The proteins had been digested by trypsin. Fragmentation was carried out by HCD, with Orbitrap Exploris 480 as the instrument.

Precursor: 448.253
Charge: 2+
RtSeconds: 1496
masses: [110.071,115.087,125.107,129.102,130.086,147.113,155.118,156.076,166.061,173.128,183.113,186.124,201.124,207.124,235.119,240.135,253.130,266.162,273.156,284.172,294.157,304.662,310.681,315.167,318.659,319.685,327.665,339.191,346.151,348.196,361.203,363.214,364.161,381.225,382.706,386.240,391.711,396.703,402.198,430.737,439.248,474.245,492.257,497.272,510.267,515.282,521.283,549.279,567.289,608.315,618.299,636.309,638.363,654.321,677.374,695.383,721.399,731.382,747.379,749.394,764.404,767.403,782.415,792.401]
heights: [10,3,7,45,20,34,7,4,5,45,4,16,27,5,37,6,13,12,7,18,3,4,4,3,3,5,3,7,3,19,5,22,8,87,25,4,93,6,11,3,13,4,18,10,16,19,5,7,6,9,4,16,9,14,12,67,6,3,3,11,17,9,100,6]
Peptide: ISGKEPHK
Conf.: low
Alternatives: LSGKEPHK [low]
The sequence fits with Ile and with Leu.
Fragment assignments, taking the likeliest candidate: 782.415 is y7 | 391.711 is y7++ | 381.225 is y3 | 695.383 is y6 | 173.128 is a2 | 129.102 is y1-H2O | 235.119 is internal-PH | 147.113 is y1 | 201.124 is b2 | 382.706 is y7-H2O++ | 363.214 is y3-H2O | 130.086 is y1-NH3 | 515.282 is b5 | 348.196 is y6++ | 492.257 is y4-H2O | 284.172 is y2 | 764.404 is y7-H2O | 510.267 is y4 | 186.124 is internal-GK | 439.248 is p-H2O++ | 266.162 is y2-H2O | 677.374 is y6-H2O | 402.198 is internal-SGKE | 749.394 is b7 | 497.272 is b5-H2O | 110.071 is imm(H) | 638.363 is y5 | 364.161 is internal-EPH | 339.191 is y6-H2O++ | 273.156 is internal-SGK | 721.399 is a7 | 240.135 is b3-H2O | 207.124 is internal-PH-CO | 319.685 is y5++ | 386.240 is b4 | 310.681 is y5-H2O++ | 183.113 is b2-H2O | 315.167 is internal-GKE | 346.151 is internal-EPH-H2O | 731.382 is b7-H2O